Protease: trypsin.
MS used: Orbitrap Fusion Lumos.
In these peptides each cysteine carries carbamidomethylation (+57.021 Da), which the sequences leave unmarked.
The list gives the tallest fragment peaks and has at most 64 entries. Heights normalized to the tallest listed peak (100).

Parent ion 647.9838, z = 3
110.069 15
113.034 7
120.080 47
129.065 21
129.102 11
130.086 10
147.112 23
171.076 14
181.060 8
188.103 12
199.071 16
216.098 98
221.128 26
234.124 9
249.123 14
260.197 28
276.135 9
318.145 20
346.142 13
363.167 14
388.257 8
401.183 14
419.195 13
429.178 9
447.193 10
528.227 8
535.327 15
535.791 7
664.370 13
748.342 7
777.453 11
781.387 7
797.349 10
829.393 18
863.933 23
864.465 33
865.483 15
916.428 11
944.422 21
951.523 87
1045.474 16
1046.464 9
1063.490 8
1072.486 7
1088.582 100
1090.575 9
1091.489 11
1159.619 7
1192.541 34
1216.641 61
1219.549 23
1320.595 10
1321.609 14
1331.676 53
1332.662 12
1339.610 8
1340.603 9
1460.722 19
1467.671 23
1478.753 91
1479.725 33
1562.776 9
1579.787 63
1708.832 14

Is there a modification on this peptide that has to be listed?
The answer is no.

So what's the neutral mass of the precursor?
(m/z − 1.00728) × 3 = 1940.930 Da.

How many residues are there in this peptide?
Peptide length = 17 residues.

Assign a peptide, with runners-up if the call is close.
TNFTFDGAHSSLEFQIK
Conf.: 99%

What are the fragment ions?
{"1088.582": "y9", "216.098": "b2", "1478.753": "y13", "951.523": "y8", "1579.787": "y14", "1216.641": "y11", "1331.676": "y12", "120.080": "F immonium", "260.197": "y2", "221.128": "int. FT-CO", "863.933": "y15++", "147.112": "y1", "129.065": "int. GA", "1460.722": "y13-H2O", "199.071": "b2-NH3", "535.327": "y4", "110.069": "H immonium", "363.167": "b3", "249.123": "int. FT", "1708.832": "y15-H2O", "664.370": "y5", "346.142": "b3-NH3", "188.103": "a2", "777.453": "y6", "129.102": "y1-H2O", "447.193": "b4-NH3", "130.086": "y1-NH3", "1562.776": "y14-NH3", "276.135": "int. FQ", "388.257": "y3", "535.791": "y9-H2O++", "781.387": "y14-H2O++", "1159.619": "y10"}

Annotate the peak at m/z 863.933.
m/z 863.933 is labelled y15++, which refers to the last 15 residues (FTFDGAHSSLEFQIK), charge 2+.

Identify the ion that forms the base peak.
Ion: y9. m/z: 1088.582. Corresponds to the last 9 residues (HSSLEFQIK), charge 1+.

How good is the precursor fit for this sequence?
The computed m/z is 647.9829; the error is therefore +1.4 ppm.